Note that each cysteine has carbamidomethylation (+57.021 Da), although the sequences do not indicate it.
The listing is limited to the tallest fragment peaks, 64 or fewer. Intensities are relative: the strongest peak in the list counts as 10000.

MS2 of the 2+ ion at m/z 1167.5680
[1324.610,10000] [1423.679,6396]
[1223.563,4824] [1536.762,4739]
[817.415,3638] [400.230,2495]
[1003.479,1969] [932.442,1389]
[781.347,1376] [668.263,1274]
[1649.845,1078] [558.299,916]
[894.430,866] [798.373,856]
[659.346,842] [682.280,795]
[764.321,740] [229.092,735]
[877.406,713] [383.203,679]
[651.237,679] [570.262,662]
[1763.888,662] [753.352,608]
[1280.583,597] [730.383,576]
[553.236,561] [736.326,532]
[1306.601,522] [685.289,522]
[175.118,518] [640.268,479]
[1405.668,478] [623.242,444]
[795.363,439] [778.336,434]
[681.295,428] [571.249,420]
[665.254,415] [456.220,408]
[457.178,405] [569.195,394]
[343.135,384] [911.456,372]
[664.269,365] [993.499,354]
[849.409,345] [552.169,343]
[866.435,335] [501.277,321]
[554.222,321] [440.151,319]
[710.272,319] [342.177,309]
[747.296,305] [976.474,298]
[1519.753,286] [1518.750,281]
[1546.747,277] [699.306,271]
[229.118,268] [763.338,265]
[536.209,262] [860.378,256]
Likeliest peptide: VENNNNLLVTGYADSATGTPQR
Match confidence: very high
Molecular formula: C97H156N30O37
Theoretical neutral mass: 2333.1248 Da
Error: -1.4 ppm
Bonds covered: 16 of 21
Organism: Prevotella intermedia
Observed mass: 2333.121 Da
Termini: one end was not made by the enzyme
Peak assignments: y1 at 175.118; y3 at 400.230; y4 at 501.277; y5 at 558.299; y6 at 659.346; y7 at 730.383; y8 at 817.415; y9 at 932.442; y10 at 1003.479; y12 at 1223.563; y13 at 1324.610; y14 at 1423.679; y15 at 1536.762; y16 at 1649.845; y17 at 1763.888; b2 at 229.118; b5 at 571.249; b6 at 685.289; b7 at 798.373; b8 at 911.456; y3-NH3 at 383.203; y13-H2O at 1306.601; y14-H2O at 1405.668; y15-H2O at 1518.750; b5-H2O at 553.236; b5-NH3 at 554.222; b6-NH3 at 668.263; b7-NH3 at 781.347; b8-NH3 at 894.430; b9-NH3 at 993.499; internal NN at 229.092; internal NNL at 342.177; internal NNN at 343.135; internal NNNL at 456.220; internal NNNN at 457.178; y15-H2O 13C at 1519.753

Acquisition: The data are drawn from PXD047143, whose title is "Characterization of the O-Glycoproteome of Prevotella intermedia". The sample was prepared from Prevotella intermedia ATCC 25611 = DSM 20706. Recorded for this sample: strain: ATCC 25611. Cleavage enzyme: trypsin. The instrument in this experiment was Orbitrap Fusion Lumos.